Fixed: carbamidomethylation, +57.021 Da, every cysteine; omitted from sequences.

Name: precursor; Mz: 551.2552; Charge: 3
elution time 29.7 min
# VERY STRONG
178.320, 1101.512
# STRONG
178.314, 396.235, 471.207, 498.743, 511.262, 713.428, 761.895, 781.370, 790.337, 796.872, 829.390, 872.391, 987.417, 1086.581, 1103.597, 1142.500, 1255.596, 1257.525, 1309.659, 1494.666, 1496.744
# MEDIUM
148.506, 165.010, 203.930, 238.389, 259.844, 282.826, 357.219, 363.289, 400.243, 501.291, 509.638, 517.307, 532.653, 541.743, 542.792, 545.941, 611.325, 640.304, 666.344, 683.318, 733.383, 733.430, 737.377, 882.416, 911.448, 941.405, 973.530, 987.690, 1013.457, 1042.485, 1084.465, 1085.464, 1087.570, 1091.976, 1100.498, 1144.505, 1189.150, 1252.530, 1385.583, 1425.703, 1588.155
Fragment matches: 611.325 [y5], 666.344 [z6], 781.370 [z7], 882.416 [z8], 1013.457 [z9], 1142.500 [z10], 1257.525 [z11], 1385.583 [z13], 396.235 [c4], 511.262 [c5], 640.304 [c6], 872.391 [c8], 987.417 [c9], 1252.530 [c12], 683.318 [c13++], 1494.666 [c14]
Ranked matches:
- HLAGDEMTDAGHIER, 0.99
PTMs: none; Error: +1.1 ppm; Bonds covered: 11 of 14; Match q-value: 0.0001; Measured neutral mass: 1650.744 Da

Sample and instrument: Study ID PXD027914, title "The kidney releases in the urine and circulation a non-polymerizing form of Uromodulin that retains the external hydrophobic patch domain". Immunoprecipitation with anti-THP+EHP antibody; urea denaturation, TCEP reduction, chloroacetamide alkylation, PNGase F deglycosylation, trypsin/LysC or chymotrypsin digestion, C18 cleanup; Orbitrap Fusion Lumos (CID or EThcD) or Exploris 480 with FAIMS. Experimental condition: organism: Homo sapiens; method: Orbitrap Fusion Lumos, trypsin digest, EThcD. The digest was prepared with trypsin. The data were collected using EThcD fragmentation.